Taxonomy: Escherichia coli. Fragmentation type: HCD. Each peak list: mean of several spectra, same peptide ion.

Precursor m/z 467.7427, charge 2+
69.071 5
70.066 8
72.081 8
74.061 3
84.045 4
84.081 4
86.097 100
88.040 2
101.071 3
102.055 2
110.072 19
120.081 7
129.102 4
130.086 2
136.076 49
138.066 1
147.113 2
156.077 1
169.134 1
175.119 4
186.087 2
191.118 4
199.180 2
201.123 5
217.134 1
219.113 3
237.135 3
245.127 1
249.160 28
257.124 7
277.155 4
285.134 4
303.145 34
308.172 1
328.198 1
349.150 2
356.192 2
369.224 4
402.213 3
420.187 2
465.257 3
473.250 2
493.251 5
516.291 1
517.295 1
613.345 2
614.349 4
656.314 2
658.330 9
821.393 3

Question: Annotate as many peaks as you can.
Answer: 86.097 (imm. L/I) | 136.076 (imm. Y) | 303.145 (y2) | 249.160 (a2) | 110.072 (imm. H) | 658.330 (y6) | 72.081 (imm. V) | 120.081 (imm. F) | 257.124 (internal GQA) | 285.134 (y2-H2O) | 84.045 (imm. Q-NH3) | 277.155 (b2) | 402.213 (y3) | 237.135 (internal VH) | 821.393 (y7) | 101.071 (imm. Q) | 186.087 (internal GQ) | 473.250 (y4) | 349.150 (internal YGQ) | 420.187 (internal YGQA) | 356.192 (internal GQAV) | 308.172 (internal AVH)

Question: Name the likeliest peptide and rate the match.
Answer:
#1 IYGQAVHF (99%)

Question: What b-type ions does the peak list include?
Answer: b2.

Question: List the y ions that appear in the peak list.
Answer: y2, y3, y4, y6 and y7.

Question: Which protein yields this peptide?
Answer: LPS-assembly protein LptD (lptD, P31554), residues 410 to 417.

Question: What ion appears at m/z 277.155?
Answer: Peak m/z 277.155 -> b2: the first 2 residues (IY), charge 1+.